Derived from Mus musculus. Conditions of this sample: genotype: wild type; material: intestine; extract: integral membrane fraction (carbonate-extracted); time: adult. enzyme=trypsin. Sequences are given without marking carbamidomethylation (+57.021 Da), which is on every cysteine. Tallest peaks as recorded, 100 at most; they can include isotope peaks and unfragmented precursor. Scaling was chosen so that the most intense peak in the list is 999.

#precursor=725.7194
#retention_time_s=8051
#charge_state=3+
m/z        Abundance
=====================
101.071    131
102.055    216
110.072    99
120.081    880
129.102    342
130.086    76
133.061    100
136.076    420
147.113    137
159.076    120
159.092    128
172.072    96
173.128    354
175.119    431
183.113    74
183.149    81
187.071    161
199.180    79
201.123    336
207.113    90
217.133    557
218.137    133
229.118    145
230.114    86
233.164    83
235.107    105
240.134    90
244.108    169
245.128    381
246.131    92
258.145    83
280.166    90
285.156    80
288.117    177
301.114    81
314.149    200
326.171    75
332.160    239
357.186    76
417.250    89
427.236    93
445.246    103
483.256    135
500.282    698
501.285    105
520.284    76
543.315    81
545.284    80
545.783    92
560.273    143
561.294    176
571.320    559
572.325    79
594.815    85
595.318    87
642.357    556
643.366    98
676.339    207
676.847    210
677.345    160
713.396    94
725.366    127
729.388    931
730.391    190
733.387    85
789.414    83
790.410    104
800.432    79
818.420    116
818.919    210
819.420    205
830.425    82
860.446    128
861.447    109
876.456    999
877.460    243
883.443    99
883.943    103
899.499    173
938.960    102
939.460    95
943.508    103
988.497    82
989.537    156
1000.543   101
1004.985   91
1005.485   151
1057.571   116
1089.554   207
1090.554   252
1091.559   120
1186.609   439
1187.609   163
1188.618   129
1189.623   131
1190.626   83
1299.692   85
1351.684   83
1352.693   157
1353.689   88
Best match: GWLKIDSVTGEIFSAAPLDR
Match confidence: 99%
Close rivals: none
Modified residues: none
Calculated monoisotopic mass: 2174.1372 Da
Error: -0.4 ppm
Explained intensity: 50%
Bonds covered: 14 of 19
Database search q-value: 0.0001
Source protein: Cadherin-17 (Cdh17, Q9R100)
Precursor neutral mass: 2174.136 Da
Annotated peaks:
- immonium E, 102.055
- immonium F, 120.081
- int. TG, 159.076
- immonium W, 159.092
- y1, 175.119
- int. GE, 187.071
- int. FS-28, 207.113
- int. ID, 229.118
- int. SAA, 230.114
- int. FS, 235.107
- int. AAP, 240.134
- b2, 244.108
- int. VTG, 258.145
- int. TGE, 288.117
- int. PLD, 326.171
- y4-17, 483.256
- y4, 500.282
- y4 isotope, 501.285
- b10-18^2+, 520.284
- y5, 571.320
- y5 isotope, 572.325
- y6, 642.357
- y6 isotope, 643.366
- b6, 713.396
- y7, 729.388
- y7 isotope, 730.391
- b7, 800.432
- y8, 876.456
- y8 isotope, 877.460
- b8, 899.499
- b18^2+, 943.508
- y9, 989.537
- b9, 1000.543
- b10, 1057.571
- b11, 1186.609
- b11 isotope, 1187.609
- b12, 1299.692
Looks chimeric with: LSPFPFSIDQEGNIYVTQALDREEK (4+), giving y1 147.113, b2 201.123, b4 445.246, y6 789.414, y7 860.446, y9 1089.554, y10 1188.618, y11 1351.684